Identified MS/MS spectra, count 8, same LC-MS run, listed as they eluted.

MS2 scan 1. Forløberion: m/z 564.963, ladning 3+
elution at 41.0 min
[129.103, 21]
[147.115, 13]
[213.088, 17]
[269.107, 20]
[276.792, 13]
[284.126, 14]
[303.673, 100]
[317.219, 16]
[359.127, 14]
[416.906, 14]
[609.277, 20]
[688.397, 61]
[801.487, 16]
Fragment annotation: y1 = 147.12, y3 = 317.22, y7 = 688.40, y8 = 801.49, b2 = 269.11, b5 = 609.28, y1-H2O = 129.10, int PD = 213.09, int PDA = 284.13
Best hit: HMKPDPDALGSQVGLK
Match confidence: 90%

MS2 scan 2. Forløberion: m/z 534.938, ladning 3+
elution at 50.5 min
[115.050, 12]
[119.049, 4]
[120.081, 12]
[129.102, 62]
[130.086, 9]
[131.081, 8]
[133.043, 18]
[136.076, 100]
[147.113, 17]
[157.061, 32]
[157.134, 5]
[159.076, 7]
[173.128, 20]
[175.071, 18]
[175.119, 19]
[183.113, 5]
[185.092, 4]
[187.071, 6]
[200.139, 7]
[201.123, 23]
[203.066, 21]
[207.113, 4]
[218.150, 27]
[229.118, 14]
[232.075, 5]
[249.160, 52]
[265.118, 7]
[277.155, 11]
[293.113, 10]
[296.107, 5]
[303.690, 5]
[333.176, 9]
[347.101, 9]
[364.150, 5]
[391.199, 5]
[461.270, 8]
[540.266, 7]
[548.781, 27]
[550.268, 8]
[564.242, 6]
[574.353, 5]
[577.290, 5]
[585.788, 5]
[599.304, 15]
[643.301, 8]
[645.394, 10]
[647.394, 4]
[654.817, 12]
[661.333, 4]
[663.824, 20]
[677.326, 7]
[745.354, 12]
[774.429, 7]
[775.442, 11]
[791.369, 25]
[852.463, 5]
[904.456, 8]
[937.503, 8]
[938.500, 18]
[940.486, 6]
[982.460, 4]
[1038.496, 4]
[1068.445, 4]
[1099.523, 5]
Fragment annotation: y1 = 175.12, y9^2+ = 548.78, y10^2+ = 599.30, y11^2+ = 663.82, y12^2+ = 745.35, b2 = 277.16, y9-NH3^2+ = 540.27, y11-H2O^2+ = 654.82, a2 = 249.16, int YAE = 364.15, Imm-F = 120.08, Imm-Y = 136.08
Best hit: LYETPSAYAEFRR
Match confidence: 90%
Further peaks fit a co-eluting peptide: SDIDAC[+57.0215]YEALKDAK [z=3] - y1 = 147.11, b2 = 203.07, y2 = 218.15, y3 = 333.18, y4 = 461.27, y5 = 574.35, y6 = 645.39, y8 = 937.50

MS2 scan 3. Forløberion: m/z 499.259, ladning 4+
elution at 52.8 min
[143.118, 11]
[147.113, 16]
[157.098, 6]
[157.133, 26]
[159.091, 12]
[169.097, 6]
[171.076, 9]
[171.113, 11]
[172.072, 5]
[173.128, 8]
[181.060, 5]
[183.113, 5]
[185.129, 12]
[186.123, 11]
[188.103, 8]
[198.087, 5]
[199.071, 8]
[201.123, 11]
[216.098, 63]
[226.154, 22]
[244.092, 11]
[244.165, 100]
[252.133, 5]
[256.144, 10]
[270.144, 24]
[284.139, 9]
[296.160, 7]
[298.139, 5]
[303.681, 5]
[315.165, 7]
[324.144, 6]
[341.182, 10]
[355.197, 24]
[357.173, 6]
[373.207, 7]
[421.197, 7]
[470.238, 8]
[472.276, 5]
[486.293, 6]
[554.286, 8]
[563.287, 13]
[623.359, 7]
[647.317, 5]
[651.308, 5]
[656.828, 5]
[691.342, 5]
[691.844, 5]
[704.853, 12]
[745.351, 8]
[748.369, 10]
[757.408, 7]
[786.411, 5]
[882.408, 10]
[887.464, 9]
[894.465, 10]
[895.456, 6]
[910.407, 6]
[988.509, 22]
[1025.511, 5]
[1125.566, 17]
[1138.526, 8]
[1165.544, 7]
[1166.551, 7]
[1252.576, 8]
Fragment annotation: y1 = 147.11, y2 = 244.17, y3 = 373.21, y4 = 486.29, y6 = 786.41, y7 = 887.46, y8 = 988.51, y9 = 1125.57, y9^2+ = 563.29, y11^2+ = 704.85, y11^3+ = 470.24, y12^2+ = 748.37, b2 = 216.10, b3 = 315.17, b10^2+ = 554.29, y2-H2O = 226.15, y3-H2O = 355.20, y10-H2O^2+ = 647.32, b2-H2O = 198.09, b2-NH3 = 199.07, b3-NH3 = 298.14, a2 = 188.10, int VA-CO = 143.12, int AL-CO = 157.13, int VA = 171.11, int LS-CO = 173.13, int LS-H2O = 183.11, int AL = 185.13, int LS = 201.12, int PW-CO = 256.14, int PW = 284.14, int WH = 324.14, int PWH = 421.20, Imm-W = 159.09
Best hit: TNVALSPWHTTYHIEPK
Match confidence: 99%
Further peaks fit a co-eluting peptide: IDQLMHAVDVEPK [z=3] - b3 = 357.17, y4 = 472.28, y7 = 757.41, y8 = 894.47, y9 = 1025.51

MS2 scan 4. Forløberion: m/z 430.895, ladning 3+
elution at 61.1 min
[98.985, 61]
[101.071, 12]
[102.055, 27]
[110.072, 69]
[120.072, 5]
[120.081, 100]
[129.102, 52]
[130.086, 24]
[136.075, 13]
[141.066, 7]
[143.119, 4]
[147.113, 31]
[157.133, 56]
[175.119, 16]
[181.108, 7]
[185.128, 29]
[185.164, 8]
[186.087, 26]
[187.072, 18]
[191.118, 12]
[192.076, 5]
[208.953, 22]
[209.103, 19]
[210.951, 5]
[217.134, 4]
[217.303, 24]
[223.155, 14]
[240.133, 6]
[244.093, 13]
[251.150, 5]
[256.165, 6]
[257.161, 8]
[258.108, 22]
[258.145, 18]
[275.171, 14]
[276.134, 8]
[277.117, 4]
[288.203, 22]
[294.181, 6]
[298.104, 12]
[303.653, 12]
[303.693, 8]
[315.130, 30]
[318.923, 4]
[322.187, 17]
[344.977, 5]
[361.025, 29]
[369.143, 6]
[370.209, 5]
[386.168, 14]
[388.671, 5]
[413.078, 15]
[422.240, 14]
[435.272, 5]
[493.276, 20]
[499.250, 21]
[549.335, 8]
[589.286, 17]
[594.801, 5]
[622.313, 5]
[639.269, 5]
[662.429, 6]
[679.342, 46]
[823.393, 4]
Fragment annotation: y1 = 147.11, y2 = 275.17, y3 = 422.24, y4 = 493.28, y5 = 622.31, y6 = 679.34, b2 = 185.13, b3 = 256.17, b4 = 370.21, b5 = 499.25, y1-H2O = 129.10, y1-NH3 = 130.09, y2-H2O = 257.16, y2-NH3 = 258.15, a2 = 157.13, int GEA = 258.11, int ANE = 315.13, Imm-Q = 101.07, Imm-E = 102.06, Imm-F = 120.08
Best hit: AIANELGEAFQK
Match confidence: 99%

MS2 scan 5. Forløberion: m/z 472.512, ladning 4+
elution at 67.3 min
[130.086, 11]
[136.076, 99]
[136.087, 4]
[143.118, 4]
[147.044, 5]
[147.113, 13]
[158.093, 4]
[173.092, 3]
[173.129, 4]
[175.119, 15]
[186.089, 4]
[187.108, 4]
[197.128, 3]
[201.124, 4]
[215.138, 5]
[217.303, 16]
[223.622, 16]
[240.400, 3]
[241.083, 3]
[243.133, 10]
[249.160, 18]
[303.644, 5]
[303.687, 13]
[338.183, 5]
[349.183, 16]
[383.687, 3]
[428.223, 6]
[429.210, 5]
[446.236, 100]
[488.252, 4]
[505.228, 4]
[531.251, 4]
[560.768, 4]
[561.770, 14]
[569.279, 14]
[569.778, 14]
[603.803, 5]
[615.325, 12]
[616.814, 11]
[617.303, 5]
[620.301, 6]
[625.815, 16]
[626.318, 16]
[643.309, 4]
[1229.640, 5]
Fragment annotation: y1 = 175.12, y3 = 349.18, y4 = 446.24, y4^2+ = 223.62, b4 = 488.25, b10 = 1229.64, b10^2+ = 615.33, y1-NH3 = 158.09, y4-H2O = 428.22, y4-NH3 = 429.21
Best hit: KMLDKIELEEIVPSSR
Match confidence: 90%

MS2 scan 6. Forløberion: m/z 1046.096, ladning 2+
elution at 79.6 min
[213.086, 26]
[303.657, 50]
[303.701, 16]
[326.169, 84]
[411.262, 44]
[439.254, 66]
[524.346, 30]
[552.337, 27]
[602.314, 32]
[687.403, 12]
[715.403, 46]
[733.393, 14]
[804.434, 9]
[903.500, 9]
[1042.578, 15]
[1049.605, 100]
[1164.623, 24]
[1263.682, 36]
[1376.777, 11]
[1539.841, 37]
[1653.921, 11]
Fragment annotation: y6 = 687.40, y9 = 1049.61, y10 = 1164.62, y11 = 1263.68, y12 = 1376.78, y13 = 1539.84, b3 = 326.17, b4 = 439.25, b5 = 552.34, b6 = 715.40, b9 = 1042.58, int PD = 213.09, int PDIIY = 602.31, int PHKEQI = 733.39
Best hit: IPDIIYIVDPHKEQIAVK
Match confidence: 90%

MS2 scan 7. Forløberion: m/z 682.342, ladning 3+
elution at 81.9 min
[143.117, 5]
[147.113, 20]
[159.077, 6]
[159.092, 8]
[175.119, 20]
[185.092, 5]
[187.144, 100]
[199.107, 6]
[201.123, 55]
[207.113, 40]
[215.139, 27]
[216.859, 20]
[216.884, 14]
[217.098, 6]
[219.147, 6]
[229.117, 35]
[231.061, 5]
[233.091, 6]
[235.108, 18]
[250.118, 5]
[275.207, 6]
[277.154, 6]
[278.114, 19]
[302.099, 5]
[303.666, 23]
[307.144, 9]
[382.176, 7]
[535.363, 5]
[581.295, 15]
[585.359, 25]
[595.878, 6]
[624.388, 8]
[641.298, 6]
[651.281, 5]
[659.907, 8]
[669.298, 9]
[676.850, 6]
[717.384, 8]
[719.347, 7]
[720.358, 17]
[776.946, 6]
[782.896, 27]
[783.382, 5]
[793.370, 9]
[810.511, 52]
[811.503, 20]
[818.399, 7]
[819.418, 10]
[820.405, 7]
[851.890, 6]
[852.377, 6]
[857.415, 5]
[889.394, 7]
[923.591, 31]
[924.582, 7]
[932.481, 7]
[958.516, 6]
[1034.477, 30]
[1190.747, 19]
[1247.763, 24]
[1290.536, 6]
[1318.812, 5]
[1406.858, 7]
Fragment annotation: y1 = 147.11, y2 = 275.21, y6 = 783.38, y10^2+ = 676.85, y12^2+ = 782.90, b2 = 235.11, b3 = 382.18, b2-H2O = 217.10, a2 = 207.11, Imm-W = 159.09
Best hit: SFFVPDWNRLESYEKK
Match confidence: 90%

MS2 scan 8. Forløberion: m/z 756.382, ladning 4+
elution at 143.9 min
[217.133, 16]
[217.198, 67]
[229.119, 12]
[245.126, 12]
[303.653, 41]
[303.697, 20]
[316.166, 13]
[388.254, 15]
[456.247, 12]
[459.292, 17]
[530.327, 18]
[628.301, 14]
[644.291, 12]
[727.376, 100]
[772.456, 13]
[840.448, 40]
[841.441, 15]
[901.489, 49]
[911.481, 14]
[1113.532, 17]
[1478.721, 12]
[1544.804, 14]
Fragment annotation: y4 = 388.25, y5 = 459.29, y6 = 530.33, y8 = 772.46, y9 = 901.49, y15 = 1544.80, b6 = 628.30, b7 = 727.38, b8 = 840.45, b9 = 911.48, b9^2+ = 456.25, b11 = 1113.53, b14 = 1478.72, int FP-CO = 217.13, int LD = 229.12, int FP = 245.13, int PFA = 316.17
Best hit: DRLDGAVLASDAFFPFADNVEEIAAAGIK
Match confidence: 90%

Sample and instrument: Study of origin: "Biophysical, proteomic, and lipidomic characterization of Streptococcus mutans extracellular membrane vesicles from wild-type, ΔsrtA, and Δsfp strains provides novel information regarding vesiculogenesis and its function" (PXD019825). The sample under study is from Streptococcus mutans serotype C. Protease used: trypsin. Note that the instrument was Q Exactive HF.